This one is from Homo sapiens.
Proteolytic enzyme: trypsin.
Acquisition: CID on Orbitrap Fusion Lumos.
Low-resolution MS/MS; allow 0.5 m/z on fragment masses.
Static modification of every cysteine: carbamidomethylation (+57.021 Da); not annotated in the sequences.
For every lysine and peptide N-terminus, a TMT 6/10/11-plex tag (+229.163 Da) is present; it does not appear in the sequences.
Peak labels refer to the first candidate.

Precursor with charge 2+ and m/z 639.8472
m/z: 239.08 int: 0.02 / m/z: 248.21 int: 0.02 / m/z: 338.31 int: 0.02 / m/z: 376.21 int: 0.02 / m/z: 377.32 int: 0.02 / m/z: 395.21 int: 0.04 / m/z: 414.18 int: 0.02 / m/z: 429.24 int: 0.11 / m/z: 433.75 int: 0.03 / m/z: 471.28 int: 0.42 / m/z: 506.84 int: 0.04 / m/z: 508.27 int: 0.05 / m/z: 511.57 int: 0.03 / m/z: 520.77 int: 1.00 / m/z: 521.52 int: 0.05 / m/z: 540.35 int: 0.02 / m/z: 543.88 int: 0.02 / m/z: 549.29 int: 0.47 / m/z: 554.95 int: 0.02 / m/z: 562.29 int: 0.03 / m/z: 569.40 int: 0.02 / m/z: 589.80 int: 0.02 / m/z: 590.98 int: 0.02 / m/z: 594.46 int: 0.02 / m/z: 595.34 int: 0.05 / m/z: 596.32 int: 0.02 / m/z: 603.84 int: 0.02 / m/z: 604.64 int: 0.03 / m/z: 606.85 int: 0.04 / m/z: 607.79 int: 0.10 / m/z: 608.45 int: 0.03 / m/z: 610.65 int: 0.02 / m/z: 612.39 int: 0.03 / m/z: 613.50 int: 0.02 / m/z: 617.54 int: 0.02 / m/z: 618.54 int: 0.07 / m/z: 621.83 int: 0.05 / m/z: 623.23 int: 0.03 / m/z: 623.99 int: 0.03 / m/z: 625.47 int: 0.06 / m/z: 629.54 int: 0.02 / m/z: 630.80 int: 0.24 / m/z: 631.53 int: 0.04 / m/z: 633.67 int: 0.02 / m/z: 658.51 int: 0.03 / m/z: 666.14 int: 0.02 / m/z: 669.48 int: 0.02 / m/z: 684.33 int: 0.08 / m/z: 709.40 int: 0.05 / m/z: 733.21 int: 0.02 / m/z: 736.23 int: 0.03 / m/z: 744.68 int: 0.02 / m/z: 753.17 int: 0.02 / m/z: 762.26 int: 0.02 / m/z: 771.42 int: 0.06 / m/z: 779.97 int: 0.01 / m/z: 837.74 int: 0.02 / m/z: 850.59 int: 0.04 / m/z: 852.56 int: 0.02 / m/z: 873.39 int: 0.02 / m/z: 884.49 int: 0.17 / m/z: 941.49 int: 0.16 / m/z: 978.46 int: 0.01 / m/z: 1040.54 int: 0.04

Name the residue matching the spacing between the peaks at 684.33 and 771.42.
The gap equals 87.09 and corresponds to serine (S), which has a residue mass of 87.03.

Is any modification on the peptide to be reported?
No modification to report.

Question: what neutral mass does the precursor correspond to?
Neutral mass = 2 × (m/z − 1.00728) = 1277.680 Da.

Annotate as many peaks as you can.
{"y2": 239.08, "y4": 395.21, "b2": 429.24, "b5": 684.33, "b6": 771.42, "b7": 884.49, "b8": 941.49, "b9": 1040.54, "precursor-H2O²⁺": 630.80}

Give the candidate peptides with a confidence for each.
AQPSASLGVGY (very strong)